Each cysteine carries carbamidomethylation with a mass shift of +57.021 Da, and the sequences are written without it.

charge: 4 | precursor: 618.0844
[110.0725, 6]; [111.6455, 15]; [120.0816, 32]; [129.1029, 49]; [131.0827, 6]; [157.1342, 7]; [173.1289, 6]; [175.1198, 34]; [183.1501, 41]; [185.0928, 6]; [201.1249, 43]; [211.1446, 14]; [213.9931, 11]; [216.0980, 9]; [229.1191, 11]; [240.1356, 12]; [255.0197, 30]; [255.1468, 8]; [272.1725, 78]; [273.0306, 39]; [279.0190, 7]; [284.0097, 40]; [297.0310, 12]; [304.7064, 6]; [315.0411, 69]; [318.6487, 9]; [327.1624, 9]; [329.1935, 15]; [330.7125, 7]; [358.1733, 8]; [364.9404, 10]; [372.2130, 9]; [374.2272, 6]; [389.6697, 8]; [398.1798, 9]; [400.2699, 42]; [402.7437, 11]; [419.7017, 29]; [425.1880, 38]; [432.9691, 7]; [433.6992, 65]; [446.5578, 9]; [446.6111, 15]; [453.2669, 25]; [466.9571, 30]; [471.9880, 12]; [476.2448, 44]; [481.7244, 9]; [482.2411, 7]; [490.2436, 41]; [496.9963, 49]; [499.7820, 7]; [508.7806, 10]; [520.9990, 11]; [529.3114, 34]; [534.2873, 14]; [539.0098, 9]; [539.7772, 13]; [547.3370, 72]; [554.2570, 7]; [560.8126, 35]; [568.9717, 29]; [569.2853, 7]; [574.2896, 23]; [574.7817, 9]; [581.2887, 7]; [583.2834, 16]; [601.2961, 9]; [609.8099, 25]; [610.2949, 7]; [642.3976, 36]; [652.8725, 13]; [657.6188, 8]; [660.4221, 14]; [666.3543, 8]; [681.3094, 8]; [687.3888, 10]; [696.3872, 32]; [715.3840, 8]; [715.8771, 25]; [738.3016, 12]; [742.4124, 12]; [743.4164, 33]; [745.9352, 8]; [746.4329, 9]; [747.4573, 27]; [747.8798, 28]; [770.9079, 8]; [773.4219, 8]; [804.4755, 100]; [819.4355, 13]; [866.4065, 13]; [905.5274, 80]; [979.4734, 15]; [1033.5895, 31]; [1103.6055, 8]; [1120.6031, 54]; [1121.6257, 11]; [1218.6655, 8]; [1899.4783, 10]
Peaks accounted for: 175.12 y1 +R; 272.17 y2 +P; 400.27 y3 +K; 547.34 y4 +F; 660.42 y5 +L; 330.71 y5++; 747.46 y6 +S; 374.23 y6++; 804.48 y7 +G; 402.74 y7++; 905.53 y8 +T; 453.27 y8++; 1033.59 y9 +Q; 1120.60 y10 +S; 560.81 y10++; 652.87 y12++ +AL; 696.39 y13++ +S; 358.17 b3 +KND; 681.31 b5 +WH; 398.18 b7++ +GG; 866.41 b8 +A; 433.70 b8++; 979.47 b9 +I; 490.24 b9++; 327.16 b9+++; 539.78 b10++ +V; 583.28 b11++ +S; 255.15 y2-NH3; 508.78 y9-NH3++; 1103.61 y10-NH3; 687.39 y13-H2O++; 389.67 b7-NH3++; 425.19 b8-NH3++; 481.72 b9-NH3++; 574.29 b11-H2O++; 574.78 b11-NH3++; 609.81 b12-H2O++; 610.29 b12-NH3++; 666.35 b13-H2O++; 173.13 LS-CO internal; 201.12 LS internal; 216.10 SQ internal; 110.07 Imm-H; 120.08 Imm-F
Peptide call: KNDWHGGAIVSALSQTGSLFKPR
Estimated probability: 0.99
Runners-up: -
Mods: none; Elemental formula: C110H173N33O32; Theoretical neutral mass: 2468.2924 Da; Mass error: +6.5 ppm; Intensity explained: 53%; Bonds covered: 17 of 22; Protein: Small ribosomal subunit protein mS29 (DAP3, P51398); Residues: 298-320; Measured neutral mass: 2468.308 Da

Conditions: The specimen is from Homo sapiens. Fragmentation method: HCD.